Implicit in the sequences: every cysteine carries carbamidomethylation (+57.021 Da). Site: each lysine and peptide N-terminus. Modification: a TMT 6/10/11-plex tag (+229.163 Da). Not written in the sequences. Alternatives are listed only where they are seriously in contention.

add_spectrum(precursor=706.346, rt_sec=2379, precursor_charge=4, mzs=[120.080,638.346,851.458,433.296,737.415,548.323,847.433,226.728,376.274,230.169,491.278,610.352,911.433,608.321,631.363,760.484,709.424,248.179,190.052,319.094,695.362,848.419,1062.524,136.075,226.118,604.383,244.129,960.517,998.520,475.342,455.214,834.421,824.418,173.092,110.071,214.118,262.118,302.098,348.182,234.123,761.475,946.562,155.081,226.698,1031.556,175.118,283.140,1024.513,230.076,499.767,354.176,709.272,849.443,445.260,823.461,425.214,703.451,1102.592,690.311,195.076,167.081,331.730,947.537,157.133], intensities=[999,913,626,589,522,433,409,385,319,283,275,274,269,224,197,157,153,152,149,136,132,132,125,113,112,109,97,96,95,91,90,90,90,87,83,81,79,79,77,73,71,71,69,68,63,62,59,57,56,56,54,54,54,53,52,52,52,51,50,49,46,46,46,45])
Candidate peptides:
1. GFGFVNFNDEGAATAAISEM(ox)DGK, firm
Modified residues: oxidation on M20
Formula: C118[13C]8H190N28[15N]2O41S
Theoretical neutral mass: 2821.3635 Da
Explained intensity: 71%
Backbone bonds with an ion: 11 of 22
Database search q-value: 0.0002
Precursor neutral mass: 2821.355 Da
Stretches of unproven order: G1-G3, N8-A16, S18-E19
Annotation: 376.274 y1; 433.296 y2; 548.323 y3; 695.362 y4; 348.182 y4^2+; 911.433 y6; 1024.513 y7; 491.278 b3; 638.346 b4; 737.415 b5; 851.458 b6; 998.520 b7; 631.363 y4-CH4SO; 847.433 y6-CH4SO; 960.517 y7-CH4SO; 1031.556 y8-CH4SO; 1102.592 y9-CH4SO; 610.352 a4; 709.424 a5; 823.461 a6; 155.081 int. AT-H2O; 173.092 int. AT; 214.118 int. VN; 226.118 int. AAT-H2O; 230.076 int. ND; 234.123 int. NF-CO; 244.129 int. AAT; 262.118 int. NF; 302.098 int. DEG; 120.080 Imm-F; 230.169 tag ion

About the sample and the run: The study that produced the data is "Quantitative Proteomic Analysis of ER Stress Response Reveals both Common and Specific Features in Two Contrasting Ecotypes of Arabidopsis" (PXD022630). Taxonomy: Arabidopsis thaliana. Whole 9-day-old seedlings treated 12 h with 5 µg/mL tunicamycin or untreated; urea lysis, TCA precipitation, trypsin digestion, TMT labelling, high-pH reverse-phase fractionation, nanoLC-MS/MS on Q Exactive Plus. Experimental condition: material: whole seedlings. Cleaved with trypsin. Dissociation method: HCD.